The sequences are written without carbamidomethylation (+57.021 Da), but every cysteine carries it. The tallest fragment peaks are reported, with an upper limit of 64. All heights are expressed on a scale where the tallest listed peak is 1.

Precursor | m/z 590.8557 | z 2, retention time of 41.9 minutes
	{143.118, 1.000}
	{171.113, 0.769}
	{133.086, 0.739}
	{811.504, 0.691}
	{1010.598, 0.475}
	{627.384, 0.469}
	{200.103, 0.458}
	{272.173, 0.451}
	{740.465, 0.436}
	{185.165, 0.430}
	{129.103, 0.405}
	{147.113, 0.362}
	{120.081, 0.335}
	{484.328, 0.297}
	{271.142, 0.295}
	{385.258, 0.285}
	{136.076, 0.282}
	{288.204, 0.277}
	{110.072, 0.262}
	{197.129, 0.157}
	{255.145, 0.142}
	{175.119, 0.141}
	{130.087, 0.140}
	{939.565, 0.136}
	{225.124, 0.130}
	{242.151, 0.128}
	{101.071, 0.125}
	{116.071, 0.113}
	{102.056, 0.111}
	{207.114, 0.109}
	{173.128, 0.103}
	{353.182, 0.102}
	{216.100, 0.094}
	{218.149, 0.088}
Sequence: AVAQALE[Methyl]VIPR (confidence 90%)
PTMs: methylation on E7
Formula: C53H93N15O15
Calculated mass: 1179.6976 Da
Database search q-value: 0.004
Protein match: T-complex protein 1 subunit gamma (CCT3, P49368)
Residues: 439-449
Precursor neutral mass: 1179.697 Da
Fragment assignments:
immonium Q 101.071
a2 143.118
b2 171.113
y1 175.119
int(AQ) 200.103
b3 242.151
y2-NH3 255.145
int(AQA) 271.142
y2 272.173
b4-NH3 353.182
y3 385.258
y4 484.328
y5 627.384
y6 740.465
y7 811.504
y8 939.565
y9 1010.598

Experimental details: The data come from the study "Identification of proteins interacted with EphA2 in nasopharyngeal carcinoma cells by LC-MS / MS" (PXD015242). Material from Homo sapiens was analysed. Recorded for this sample: strain: 5-8F nasopharyngeal carcinoma cell line; material: cell lysate; health: nasopharyngeal carcinoma; extract: anti-EphA2 co-immunoprecipitate, SDS-PAGE in-gel tryptic digest. Peptides were produced with trypsin as the protease. Spectra were recorded on Q Exactive using HCD fragmentation.